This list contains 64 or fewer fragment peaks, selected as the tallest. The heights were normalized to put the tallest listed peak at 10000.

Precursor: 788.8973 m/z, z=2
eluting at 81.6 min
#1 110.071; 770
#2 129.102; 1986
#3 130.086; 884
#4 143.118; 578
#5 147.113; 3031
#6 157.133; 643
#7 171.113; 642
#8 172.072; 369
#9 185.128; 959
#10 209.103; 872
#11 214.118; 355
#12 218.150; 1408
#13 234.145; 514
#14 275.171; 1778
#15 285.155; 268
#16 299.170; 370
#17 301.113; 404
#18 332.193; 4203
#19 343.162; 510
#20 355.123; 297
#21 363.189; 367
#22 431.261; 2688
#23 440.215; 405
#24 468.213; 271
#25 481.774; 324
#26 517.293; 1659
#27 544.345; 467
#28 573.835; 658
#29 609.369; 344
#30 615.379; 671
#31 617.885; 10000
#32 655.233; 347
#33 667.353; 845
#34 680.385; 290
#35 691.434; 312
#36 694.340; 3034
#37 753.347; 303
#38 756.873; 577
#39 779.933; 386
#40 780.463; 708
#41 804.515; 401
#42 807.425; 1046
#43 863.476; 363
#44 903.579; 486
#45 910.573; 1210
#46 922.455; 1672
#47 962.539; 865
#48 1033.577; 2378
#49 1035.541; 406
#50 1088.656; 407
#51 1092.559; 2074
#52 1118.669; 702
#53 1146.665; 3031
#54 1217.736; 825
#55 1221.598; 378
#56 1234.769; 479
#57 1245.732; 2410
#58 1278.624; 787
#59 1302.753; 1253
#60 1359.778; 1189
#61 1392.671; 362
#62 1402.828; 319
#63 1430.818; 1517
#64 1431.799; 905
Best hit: LANGEGLDLPAYESK
Match probability: 0.99
Modifications: none
Elemental formula: C69H109N17O25
Calculated mass: 1575.7781 Da
Intensity explained: 27%
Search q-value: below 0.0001
Observed mass: 1575.780 Da
Order not fixed by the main ion series: L1-A2, P10-Y12
Assigned peaks: 129.10 y1-H2O+, 130.09 y1-NH3+, 147.11 y1+, 157.13 a2+, 185.13 b2+, 234.15 y2+, 299.17 b3+, 301.11 int(NGE), 363.19 y3+, 468.21 b5-NH3+, 694.34 y6+, 753.35 b8-NH3+, 807.43 y7+, 922.46 y8+, 1035.54 y9+, 1092.56 y10+, 1221.60 y11+, 1278.62 y12+, 1392.67 y13+
Probably mixed in: GLGDPARPVVAIVGGAK [z=2] - 171.11 b2+, 218.15 y2+, 275.17 y3+, 332.19 y4+, 343.16 b4+, 431.26 y5+, 440.22 b5+, 544.35 y6+, 615.38 y7+, 667.35 b7+, 863.48 b9+, 910.57 y10+, 962.54 b10+, 1033.58 b11+, 1146.67 b12+, 1234.77 y13+, 1245.73 b13+, 1302.75 b14+, 1359.78 b15+, 1430.82 b16+

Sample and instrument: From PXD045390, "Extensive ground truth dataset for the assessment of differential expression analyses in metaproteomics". Proteolysis: trypsin. Acquisition: HCD on Orbitrap Exploris 480.